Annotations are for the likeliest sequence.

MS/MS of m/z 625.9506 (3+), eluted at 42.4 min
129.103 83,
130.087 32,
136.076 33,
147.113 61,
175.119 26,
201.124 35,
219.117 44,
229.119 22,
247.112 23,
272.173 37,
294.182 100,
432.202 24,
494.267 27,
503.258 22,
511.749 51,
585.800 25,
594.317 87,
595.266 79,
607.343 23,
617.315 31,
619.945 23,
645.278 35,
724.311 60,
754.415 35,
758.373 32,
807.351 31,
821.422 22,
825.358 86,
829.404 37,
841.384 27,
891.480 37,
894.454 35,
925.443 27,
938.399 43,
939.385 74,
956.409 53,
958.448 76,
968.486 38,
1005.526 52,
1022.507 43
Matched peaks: {"825.358": "y6", "595.266": "y4", "724.311": "y5", "938.399": "b9", "272.173": "y2", "136.076": "imm. Y", "807.351": "y6-H2O", "841.384": "b8", "175.119": "y1", "432.202": "y3", "619.945": "prec-H2O+++"}
Possible peptides:
  SGNRPDVDD[Dehydrated]ITEYC[Carbamidomethyl]PR (confidence 65%)
  SGNRPDVDDIT[Dehydrated]EYC[Carbamidomethyl]PR (confidence 15%)
These differ only in where the modification sits.
Neutral mass: 1874.830 Da

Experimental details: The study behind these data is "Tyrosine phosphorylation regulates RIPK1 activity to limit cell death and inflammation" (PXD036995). The analysed material came from Homo sapiens. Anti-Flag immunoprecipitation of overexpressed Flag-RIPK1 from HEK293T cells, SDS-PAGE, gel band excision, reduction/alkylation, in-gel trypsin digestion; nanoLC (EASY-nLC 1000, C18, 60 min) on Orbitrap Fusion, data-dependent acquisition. The sample: strain: HEK293T; material: cells; genotype: overexpression of Flag-tagged human RIPK1; treatment: anti-Flag pull-down of Flag-RIPK1; extract: anti-Flag immunoprecipitate, in-gel tryptic digest. Digested with trypsin. MS2 spectra: HCD, acquired on Orbitrap Fusion.